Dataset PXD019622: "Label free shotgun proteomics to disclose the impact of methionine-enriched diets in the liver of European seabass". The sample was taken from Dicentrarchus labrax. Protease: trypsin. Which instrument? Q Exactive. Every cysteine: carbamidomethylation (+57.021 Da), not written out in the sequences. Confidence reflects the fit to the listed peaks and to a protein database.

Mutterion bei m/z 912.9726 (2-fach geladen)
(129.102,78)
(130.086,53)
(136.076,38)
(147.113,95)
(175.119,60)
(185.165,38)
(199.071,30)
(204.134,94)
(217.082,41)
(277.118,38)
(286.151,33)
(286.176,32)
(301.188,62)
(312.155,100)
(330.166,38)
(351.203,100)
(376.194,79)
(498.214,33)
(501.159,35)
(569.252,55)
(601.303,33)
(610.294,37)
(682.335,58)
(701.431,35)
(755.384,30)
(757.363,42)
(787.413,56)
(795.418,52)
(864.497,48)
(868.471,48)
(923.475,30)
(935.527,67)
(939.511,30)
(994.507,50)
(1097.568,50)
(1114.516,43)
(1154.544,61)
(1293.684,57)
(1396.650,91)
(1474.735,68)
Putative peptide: REPPQFIASAFTEFGK (prob. 90%)
Calculated monoisotopic mass: 1823.9206 Da; Cleavages seen: 8 of 15; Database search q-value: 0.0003; Neutral mass: 1823.931 Da; Residues whose order the peaks leave open: R1-E2, P3-F6, S9-A10, F11-E13
Ions assigned: y1-H2O at 129.10 | y1-NH3 at 130.09 | y1 at 147.11 | y2 at 204.13 | b2 at 286.15 | y3 at 351.20 | b6 at 755.38 | b7 at 868.47 | b8 at 939.51 | b10 at 1097.57 | b13 at 1474.74